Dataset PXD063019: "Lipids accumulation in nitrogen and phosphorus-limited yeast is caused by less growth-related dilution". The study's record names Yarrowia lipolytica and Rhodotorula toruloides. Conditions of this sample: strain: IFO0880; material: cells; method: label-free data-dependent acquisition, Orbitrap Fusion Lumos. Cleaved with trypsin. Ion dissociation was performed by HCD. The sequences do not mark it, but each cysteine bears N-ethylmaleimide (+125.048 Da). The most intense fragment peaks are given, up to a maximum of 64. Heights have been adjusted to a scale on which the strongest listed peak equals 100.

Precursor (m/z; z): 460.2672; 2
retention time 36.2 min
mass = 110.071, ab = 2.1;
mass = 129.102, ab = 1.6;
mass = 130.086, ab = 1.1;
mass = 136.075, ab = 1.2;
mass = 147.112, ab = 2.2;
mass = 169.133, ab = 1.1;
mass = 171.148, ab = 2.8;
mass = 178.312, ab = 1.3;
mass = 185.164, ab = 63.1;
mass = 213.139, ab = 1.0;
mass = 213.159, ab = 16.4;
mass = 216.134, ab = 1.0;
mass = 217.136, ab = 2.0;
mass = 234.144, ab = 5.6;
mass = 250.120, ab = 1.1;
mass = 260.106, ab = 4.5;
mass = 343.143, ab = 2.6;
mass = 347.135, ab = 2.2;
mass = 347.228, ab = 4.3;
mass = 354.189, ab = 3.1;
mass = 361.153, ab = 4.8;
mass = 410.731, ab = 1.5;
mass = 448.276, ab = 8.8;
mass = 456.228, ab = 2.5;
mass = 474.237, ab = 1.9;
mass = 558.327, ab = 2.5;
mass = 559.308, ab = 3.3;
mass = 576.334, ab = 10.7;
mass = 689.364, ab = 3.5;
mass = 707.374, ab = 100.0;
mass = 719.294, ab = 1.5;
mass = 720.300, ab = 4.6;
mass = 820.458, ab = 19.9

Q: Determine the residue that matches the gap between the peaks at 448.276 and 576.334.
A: The spacing comes out at 128.058. That corresponds to glutamine (Q), residue mass 128.059.

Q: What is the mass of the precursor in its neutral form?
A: M = (m/z − 1.00728) × 2 = 918.520 Da.

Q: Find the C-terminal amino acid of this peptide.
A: Lysine, symbol K.

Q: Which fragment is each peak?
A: y1 +K 147.112; y2 +S 234.144; y3 +L 347.228; y4 +T 448.276; y5 +Q 576.334; y6 +M 707.374; y6^2 354.189; y7 +I 820.458; y7^2 410.731; b2 +VI 213.159; y1-H2O 129.102; y1-NH3 130.086; y2-H2O 216.134; y5-H2O 558.327; y5-NH3 559.308; y6-H2O 689.364; a2 185.164; int(MQ) 260.106; int(MQT-H2O) 343.143; int(MQT) 361.153; int(IMQT) 474.237

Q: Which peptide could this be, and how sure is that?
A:
1. VIMQTLSK (prob. 99%)

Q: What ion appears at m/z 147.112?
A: That peak, m/z 147.112, is y1: the last residue (K), charge 1+.

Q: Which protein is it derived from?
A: histidinol-phosphate transaminase (RHTO0S_06e05974g, A0A061AVU4, Rhodotorula toruloides), residues 243 to 250 (other genes whose proteins hold it: 2).

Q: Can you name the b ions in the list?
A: b2.

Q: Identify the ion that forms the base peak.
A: What appears at m/z 707.374 is y6, namely the last 6 residues (MQTLSK), charge 1+.